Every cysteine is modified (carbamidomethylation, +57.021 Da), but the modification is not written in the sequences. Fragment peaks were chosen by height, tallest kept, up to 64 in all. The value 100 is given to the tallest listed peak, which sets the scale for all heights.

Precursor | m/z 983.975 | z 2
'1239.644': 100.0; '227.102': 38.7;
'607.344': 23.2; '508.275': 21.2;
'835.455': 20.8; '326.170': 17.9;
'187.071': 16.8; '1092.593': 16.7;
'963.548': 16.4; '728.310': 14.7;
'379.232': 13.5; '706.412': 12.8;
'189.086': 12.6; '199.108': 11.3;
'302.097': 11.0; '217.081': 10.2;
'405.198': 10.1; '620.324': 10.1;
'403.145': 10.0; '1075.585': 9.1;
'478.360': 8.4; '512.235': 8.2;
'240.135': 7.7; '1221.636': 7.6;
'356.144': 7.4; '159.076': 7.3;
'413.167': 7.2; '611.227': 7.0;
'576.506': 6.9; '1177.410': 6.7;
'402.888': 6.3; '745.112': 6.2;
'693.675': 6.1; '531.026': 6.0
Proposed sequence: GEDTPEVPPAIEVVEKEE
Estimated confidence: 90%
Modified residues: none; Molecular formula: C85H135N19O34; Matched intensity: 55%; Bonds covered: 5 of 17; Protein match: Band 7 protein (Fjoh_0860, A5FLN0); Position in protein: 487-504; Precursor neutral mass: 1965.935 Da
Annotated peaks:
ion	m/z
a2	159.076
b2	187.071
b3	302.097
internal-PEV	326.170
internal-PPAI	379.232
b4	403.145
y3	405.198
internal-PPAIE	508.275
internal-PPAIEV	607.344
b6-H2O	611.227
y11++	620.324
b7	728.310
y11-H2O	1221.636
y11	1239.644

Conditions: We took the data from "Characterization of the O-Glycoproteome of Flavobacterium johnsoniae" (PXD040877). The sample analysed here came from Flavobacterium johnsoniae UW101. Sample conditions: strain: UW101; extract: SDS-PAGE gel bands, trypsin digest. Peptides were generated by digestion with trypsin. The spectra were recorded on Orbitrap Fusion Lumos.